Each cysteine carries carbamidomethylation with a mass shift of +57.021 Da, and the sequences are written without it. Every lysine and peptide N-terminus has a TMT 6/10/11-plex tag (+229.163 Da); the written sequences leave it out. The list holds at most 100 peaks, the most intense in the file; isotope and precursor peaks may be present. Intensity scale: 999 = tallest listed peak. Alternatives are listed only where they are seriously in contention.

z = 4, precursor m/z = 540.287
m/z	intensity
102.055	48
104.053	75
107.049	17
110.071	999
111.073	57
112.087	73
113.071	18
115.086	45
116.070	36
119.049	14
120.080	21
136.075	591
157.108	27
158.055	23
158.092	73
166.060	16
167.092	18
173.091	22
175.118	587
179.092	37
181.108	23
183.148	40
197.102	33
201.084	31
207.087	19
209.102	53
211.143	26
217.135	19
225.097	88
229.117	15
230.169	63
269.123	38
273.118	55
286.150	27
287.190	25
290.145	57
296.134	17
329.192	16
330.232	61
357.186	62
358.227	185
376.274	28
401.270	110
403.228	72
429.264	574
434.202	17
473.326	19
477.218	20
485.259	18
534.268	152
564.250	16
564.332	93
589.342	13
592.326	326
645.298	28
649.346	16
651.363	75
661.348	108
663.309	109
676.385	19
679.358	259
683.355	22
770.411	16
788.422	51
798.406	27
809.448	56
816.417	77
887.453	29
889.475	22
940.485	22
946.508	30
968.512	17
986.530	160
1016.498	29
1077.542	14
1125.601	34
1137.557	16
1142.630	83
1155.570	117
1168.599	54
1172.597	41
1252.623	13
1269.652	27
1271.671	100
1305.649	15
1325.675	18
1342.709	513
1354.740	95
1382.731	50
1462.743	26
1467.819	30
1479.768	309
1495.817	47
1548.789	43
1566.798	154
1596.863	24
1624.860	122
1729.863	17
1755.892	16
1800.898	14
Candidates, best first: {"GAAYSHAERPLLEMIDR": 0.99}
Modifications: only the fixed ones
Molecular formula: C91[13C]4H153N26[15N]O28S
Theoretical neutral mass: 2157.1204 Da
Share of listed intensity explained: 91%
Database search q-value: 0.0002
From protein: 2-hydroxyacyl-CoA lyase 1 (NEMVEDRAFT_v1g170004, A7SFE8)
Residues: 218-234
Neutral mass: 2157.119 Da
Order not fixed by the main ion series: none
Peak identities: 175.118 is y1, 290.145 is y2, 403.228 is y3, 534.268 is y4, 663.309 is y5, 889.475 is y7, 986.530 is y8, 1142.630 is y9, 1271.671 is y10, 1342.709 is y11, 1479.768 is y12, 1566.798 is y13, 1729.863 is y14, 1800.898 is y15, 287.190 is b1, 358.227 is b2, 429.264 is b3, 592.326 is b4, 679.358 is b5, 816.417 is b6, 887.453 is b7, 1016.498 is b8, 1172.597 is b9, 1269.652 is b10, 1382.731 is b11, 1495.817 is b12, 1624.860 is b13, 1755.892 is b14, 157.108 is y1-18, 158.092 is y1-17, 273.118 is y2-17, 645.298 is y5-18, 968.512 is y8-18, 485.259 is y8-17^2, 1125.601 is y9-17, 1325.675 is y11-17, 1462.743 is y12-17, 1548.789 is y13-18, 661.348 is b5-18, 798.406 is b6-18, 1155.570 is b9-17, 1252.623 is b10-17, 683.355 is b11-17^2, 330.232 is a2, 401.270 is a3, 564.332 is a4, 651.363 is a5, 788.422 is a6, 1354.740 is a11, 1467.819 is a12, 1596.863 is a13, 181.108 is int(HA-28), 183.148 is int(PL-28), 197.102 is int(SH-28), 207.087 is int(SH-18), 209.102 is int(HA), 211.143 is int(PL), 225.097 is int(SH), 229.117 is int(ID), 286.150 is int(ER), 296.134 is int(SHA), 357.186 is int(AER), 102.055 is immonium E, 104.053 is immonium M, 110.071 is immonium H, 112.087 is immonium R-17, 136.075 is immonium Y, 230.169 is whole tag, 111.073 is immonium H iso1

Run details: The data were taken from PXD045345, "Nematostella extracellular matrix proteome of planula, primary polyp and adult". Sample from Nematostella vectensis. Sample details: material: decellularized mesoglea (extracellular matrix). The proteins underwent trypsin digestion. Mass spectrometer: Q Exactive.